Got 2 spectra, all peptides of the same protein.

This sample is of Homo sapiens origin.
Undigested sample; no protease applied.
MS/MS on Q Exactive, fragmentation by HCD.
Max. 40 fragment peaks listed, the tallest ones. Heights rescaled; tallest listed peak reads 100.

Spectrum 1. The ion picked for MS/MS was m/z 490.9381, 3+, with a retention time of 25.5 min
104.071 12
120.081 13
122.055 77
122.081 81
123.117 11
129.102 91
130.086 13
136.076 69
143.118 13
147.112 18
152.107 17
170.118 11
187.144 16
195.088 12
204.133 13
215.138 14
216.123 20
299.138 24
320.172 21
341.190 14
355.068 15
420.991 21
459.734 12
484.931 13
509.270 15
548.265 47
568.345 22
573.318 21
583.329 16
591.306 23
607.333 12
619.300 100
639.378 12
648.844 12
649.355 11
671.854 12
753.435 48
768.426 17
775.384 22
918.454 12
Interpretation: RYPMAVGLNKGHK (firm)
Fragment ions:
129.10  y(1)-H2O
130.09  y(1)-NH3
136.08  imm(Y)
147.11  y(1)
320.17  b(2)
341.19  y(3)
484.93  precursor-H2O^3+
548.27  b(4)
583.33  y(5)
591.31  a(5)
619.30  b(5)
753.44  y(7)
775.38  b(7)

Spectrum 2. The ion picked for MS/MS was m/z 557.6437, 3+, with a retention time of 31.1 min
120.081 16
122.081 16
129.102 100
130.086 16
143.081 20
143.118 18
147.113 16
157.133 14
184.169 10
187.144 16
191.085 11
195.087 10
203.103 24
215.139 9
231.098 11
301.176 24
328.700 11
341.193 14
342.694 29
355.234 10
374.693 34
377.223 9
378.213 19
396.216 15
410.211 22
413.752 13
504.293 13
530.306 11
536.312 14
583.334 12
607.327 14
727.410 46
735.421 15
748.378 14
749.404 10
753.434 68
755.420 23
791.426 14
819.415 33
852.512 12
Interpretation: ALRYPM(ox)AVGLNKGHK (firm)
Fragment ions:
129.10  y(1)-H2O
130.09  y(1)-NH3
147.11  y(1)
157.13  a(2)
301.18  b(5)^2+
341.19  y(3)
374.69  b(6)^2+
377.22  y(7)^2+
410.21  b(7)^2+
504.29  b(4)
530.31  int. LRYP
536.31  precursor-CH4SO^3+
583.33  y(5)
748.38  b(6)
753.43  y(7)
755.42  b(7)-CH4SO
791.43  a(7)
819.42  b(7)
852.51  y(8)

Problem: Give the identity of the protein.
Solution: Large ribosomal subunit protein eL36 (RPL36, Q9Y3U8).

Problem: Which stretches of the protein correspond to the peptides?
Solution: ALRYPMAVGLNKGHK (2-16), RYPMAVGLNKGHK (4-16).

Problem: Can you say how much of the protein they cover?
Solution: Coverage 14% (15/105 residues).